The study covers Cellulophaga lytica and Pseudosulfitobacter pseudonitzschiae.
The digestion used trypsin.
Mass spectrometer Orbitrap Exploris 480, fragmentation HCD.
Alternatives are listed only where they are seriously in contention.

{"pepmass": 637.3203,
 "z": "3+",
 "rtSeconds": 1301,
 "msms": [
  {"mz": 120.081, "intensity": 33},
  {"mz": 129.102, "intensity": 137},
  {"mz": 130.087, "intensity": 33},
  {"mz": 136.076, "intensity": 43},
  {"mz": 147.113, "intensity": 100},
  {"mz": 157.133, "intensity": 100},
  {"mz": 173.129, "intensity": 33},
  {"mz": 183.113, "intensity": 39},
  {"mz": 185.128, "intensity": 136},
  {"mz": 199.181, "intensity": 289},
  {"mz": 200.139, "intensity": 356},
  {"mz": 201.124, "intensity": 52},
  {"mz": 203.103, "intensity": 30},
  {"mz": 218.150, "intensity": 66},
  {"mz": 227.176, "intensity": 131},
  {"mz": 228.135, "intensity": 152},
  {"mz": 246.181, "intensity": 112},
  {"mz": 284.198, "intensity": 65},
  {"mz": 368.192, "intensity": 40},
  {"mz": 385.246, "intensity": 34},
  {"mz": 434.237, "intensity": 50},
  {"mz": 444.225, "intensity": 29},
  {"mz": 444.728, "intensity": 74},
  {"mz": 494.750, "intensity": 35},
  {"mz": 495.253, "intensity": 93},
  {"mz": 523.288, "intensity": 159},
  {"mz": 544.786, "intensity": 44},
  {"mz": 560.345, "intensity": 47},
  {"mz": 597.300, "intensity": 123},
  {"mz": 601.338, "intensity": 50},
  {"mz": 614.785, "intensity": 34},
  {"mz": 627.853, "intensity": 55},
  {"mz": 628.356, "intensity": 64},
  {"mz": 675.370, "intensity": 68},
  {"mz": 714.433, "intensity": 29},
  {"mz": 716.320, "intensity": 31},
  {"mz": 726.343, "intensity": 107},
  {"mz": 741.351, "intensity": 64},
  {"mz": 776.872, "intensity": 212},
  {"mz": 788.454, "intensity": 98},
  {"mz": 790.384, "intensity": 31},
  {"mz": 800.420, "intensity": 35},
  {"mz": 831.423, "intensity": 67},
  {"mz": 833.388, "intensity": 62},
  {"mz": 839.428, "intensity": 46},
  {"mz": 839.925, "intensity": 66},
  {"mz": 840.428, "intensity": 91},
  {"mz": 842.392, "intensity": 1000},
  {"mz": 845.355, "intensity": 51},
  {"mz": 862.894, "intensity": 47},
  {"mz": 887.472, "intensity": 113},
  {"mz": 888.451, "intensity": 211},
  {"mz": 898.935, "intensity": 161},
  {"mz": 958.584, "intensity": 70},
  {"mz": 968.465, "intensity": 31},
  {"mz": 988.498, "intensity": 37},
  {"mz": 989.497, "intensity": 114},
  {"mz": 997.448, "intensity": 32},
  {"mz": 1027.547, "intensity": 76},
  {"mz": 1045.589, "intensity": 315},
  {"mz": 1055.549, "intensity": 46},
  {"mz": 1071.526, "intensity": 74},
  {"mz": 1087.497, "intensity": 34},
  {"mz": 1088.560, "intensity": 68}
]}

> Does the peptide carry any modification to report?
No modification to report.

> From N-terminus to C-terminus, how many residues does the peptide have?
16 residues long.

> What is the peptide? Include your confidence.
IIMAQRNDEIEYTASR
Confidence in the match: very high, 99%

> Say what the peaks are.
y14^2+ (842.39); a2 (199.18); y13^2+ (776.87); y15^2+ (898.94); b2 (227.18); y5 (597.30); y6 (726.34); b9 (1071.53); y12^2+ (741.35); y14-H2O^2+ (833.39); y4 (434.24); y7 (839.43); immonium Y (136.08); y8 (968.47); int(IMAQ) (444.23)
Probably co-isolated: NISAVIDKADVK/2 at m/z 636.86, with y1 (147.11); b2 (228.14); y2 (246.18); y6 (675.37); y7 (788.45); b10 (1027.55); y10 (1045.59)